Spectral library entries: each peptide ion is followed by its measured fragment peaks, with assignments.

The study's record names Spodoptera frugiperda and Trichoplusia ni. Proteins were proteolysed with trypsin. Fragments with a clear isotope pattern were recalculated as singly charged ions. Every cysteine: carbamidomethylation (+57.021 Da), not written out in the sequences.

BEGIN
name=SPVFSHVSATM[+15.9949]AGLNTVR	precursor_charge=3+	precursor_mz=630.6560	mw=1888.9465
#|m/z|RelativeIntensity|Annotation
1|1266.620|100|
2|1145.550|90|
3|1136.574|104|y(11)
4|1072.577|234|y(11)-CH4SO
5|1033.400|106|
6|1029.573|93|
7|998.487|210|
8|995.497|261|b(10)-H2O
9|985.533|83|
10|962.437|121|
11|917.485|138|
12|914.505|83|y(9)-CH4SO
13|908.463|132|
14|885.402|166|
15|859.473|109|
16|846.448|141|
17|841.435|125|
18|823.409|102|b(8)-H2O
19|813.482|103|
20|802.406|115|
21|754.390|155|b(7)
22|730.420|737|y(7)
23|659.384|566|y(6)
24|655.322|120|b(6)
25|602.365|143|y(5)
26|597.289|97|
27|571.271|108|
28|489.281|247|y(4)
29|471.231|105|
30|439.219|115|
31|413.243|96|
32|375.236|83|y(3)
33|372.167|142|int(FSH)
34|342.203|146|
35|302.156|108|
36|301.130|177|
37|289.187|152|
38|284.160|158|b(3)
39|273.135|154|
40|261.160|440|
41|237.136|82|int(HV)
42|233.165|480|
43|231.116|130|
44|229.118|122|
45|225.099|148|int(SH)
46|218.150|100|
47|203.121|153|
48|201.123|87|int(TV)
49|197.129|110|int(PV)
50|185.128|185|
51|185.092|423|b(2)
52|175.119|506|y(1)
53|169.134|184|int(PV-CO)
54|157.134|150|
55|157.097|505|a(2)
56|155.082|150|
57|147.113|187|
58|143.118|82|
59|136.076|170|
60|130.087|98|
61|129.103|164|
62|127.087|130|
63|120.081|458|immonium F
64|110.072|1000|immonium H
END
How sure: near certain, 99%

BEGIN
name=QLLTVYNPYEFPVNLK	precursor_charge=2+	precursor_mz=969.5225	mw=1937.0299
#|m/z|RelativeIntensity|Annotation
1|1698.809|274|
2|1383.697|249|y(11)
3|1220.637|190|y(10)
4|1106.589|619|y(9)
5|846.471|94|y(7)
6|717.431|410|y(6)
7|700.397|90|b(6)-H2O
8|570.362|1000|y(5)
9|569.237|92|
10|553.337|89|y(5)-NH3
11|537.236|169|int(PYEF)
12|520.315|148|
13|492.317|89|
14|472.182|167|
15|439.256|201|b(4)-NH3
16|438.271|153|b(4)-H2O
17|424.254|261|int(PVNL)
18|421.244|496|
19|420.262|164|
20|406.229|107|
21|395.228|167|
22|390.165|243|int(PYE)
23|374.240|235|y(3)
24|373.191|111|
25|358.140|131|
26|355.233|398|b(3)
27|339.204|132|
28|338.206|130|b(3)-NH3
29|337.224|102|b(3)-H2O
30|330.145|226|
31|318.180|187|
32|311.172|423|int(PVN)
33|296.196|170|
34|277.115|327|
35|249.123|170|
36|244.166|372|
37|242.150|690|b(2)
38|240.134|296|
39|233.130|98|
40|232.112|113|
41|228.134|175|int(NL)
42|225.123|109|b(2)-NH3
43|224.139|210|b(2)-H2O
44|219.113|125|
45|215.139|119|int(LT)
46|214.155|606|a(2)
47|212.103|90|int(NP)
48|201.123|119|int(TV)
49|200.140|120|int(NL-CO)
50|197.128|477|int(PV)
51|196.144|165|
52|183.149|148|
53|183.113|104|int(TV-H2O)
54|175.119|150|
55|173.128|98|int(TV-CO)
56|171.113|112|
57|169.133|146|int(PV-CO)
58|169.097|185|
59|147.113|310|y(1)
60|136.076|484|immonium Y
61|130.086|148|y(1)-NH3
62|129.102|301|y(1)-H2O
63|120.081|639|immonium F
64|110.072|92|
END
How sure: near certain, 99%